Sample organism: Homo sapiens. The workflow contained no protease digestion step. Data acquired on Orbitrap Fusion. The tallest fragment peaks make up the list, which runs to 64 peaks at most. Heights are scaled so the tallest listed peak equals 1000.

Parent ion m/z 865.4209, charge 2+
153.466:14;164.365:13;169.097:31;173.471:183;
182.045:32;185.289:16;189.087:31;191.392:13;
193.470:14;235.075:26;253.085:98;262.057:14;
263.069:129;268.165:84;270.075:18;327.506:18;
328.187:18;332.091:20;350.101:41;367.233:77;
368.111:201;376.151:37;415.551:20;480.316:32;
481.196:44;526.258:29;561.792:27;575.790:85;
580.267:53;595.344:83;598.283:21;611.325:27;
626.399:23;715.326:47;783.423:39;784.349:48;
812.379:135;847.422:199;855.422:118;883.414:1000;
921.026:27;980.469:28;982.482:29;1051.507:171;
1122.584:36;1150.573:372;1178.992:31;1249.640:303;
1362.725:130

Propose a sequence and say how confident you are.
APKGDEEGVPAVVIDM(+15.99)S, probability 99%

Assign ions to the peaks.
253.085 is y2, 368.111 is y3, 481.196 is y4, 580.267 is y5, 847.422 is y8, 169.097 is b2, 598.283 is b6, 784.349 is b8, 883.414 is b9, 980.469 is b10, 1051.507 is b11, 526.258 is b11++, 1150.573 is b12, 575.790 is b12++, 1249.640 is b13, 1362.725 is b14, 189.087 is y2-CH4SO, 235.075 is y2-H2O, 350.101 is y3-H2O, 783.423 is y8-CH4SO, 855.422 is a9, 1122.584 is a12, 263.069 is internal-DM(+15.99), 268.165 is internal-VPA, 328.187 is internal-VID, 367.233 is internal-VPAV, 376.151 is internal-IDM(+15.99), 480.316 is internal-PAVVI, 595.344 is internal-PAVVID

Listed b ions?
b2, b6, b8, b9, b10, b11, b12, b13 and b14.

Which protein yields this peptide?
Plastin-2 (LCP1, P13796), residues 307 to 323.